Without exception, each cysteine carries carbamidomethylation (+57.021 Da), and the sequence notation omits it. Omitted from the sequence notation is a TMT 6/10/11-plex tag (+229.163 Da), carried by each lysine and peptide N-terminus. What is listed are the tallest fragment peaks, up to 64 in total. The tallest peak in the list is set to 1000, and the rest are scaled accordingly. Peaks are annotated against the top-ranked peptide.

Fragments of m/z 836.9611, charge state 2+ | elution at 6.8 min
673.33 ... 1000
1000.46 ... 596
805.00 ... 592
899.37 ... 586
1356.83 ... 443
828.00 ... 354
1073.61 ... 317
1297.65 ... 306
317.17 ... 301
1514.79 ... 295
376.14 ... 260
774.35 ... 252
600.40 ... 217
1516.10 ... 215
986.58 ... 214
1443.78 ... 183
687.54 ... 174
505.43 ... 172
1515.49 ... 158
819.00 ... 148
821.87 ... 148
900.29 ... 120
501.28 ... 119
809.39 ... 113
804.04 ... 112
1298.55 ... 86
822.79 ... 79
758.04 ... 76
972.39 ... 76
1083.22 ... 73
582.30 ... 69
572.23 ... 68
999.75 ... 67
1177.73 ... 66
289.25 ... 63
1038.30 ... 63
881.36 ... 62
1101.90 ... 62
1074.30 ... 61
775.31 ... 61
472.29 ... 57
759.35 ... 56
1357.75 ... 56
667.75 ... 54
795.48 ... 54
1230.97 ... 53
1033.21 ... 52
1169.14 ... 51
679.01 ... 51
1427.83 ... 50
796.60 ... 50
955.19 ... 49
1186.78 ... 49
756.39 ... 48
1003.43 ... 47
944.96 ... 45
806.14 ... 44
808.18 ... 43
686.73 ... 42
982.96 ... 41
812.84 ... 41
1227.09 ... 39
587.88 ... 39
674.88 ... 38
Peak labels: {"y1 +K": 376.14, "y2 +E": 505.43, "y4 +PA": 673.33, "y6 +PE": 899.37, "y7 +S": 986.58, "y8 +S": 1073.61, "y11 +PSV": 1356.83, "y11^2": 679.01, "b1 +S": 317.17, "b3 +PS": 501.28, "b4 +V": 600.40, "b5 +S": 687.54, "b6 +S": 774.35, "b8 +PE": 1000.46, "b11 +PAE": 1297.65, "y6-H2O": 881.36, "b4-H2O": 582.30, "b6-H2O": 756.39, "a1": 289.25, "a4": 572.23, "prec-H2O^2": 828.00, "b6+i": 775.31, "y6+i": 900.29, "b11+i": 1298.55, "y11+i": 1357.75}
Proposed peptides:
  SPSVSSPEPAEK | confident
Modified residues: only the fixed ones
Chemical formula: C67[13C]8H123N15[15N]2O25
Calculated monoisotopic mass: 1671.9085 Da
Matched intensity: 63%
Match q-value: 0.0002
Source protein: Serine/arginine repetitive matrix protein 2 (SRRM2, Q9UQ35)
Residues: 1727-1738
Species: Homo sapiens
Stretches of unproven order: P2-S3, P7-E8, P9-A10

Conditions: The sample is from Homo sapiens. The study evaluates how the choice of heating temperatures affects the sensitivity of the proteome integral solubility alteration (PISA) thermal shift assay. Human cell line lysate was treated with a ligand (here 10 mM NAD) or control, heated at selected temperatures (52 and 54 °C), and the soluble fractions were compared by TMT-based quantitative proteomics. Recorded for this sample: material: cell line lysate. Proteolysis: trypsin. For these measurements the instrument was Orbitrap Fusion and fragmentation was done by CID. Fragment m/z values are accurate only to about 0.5.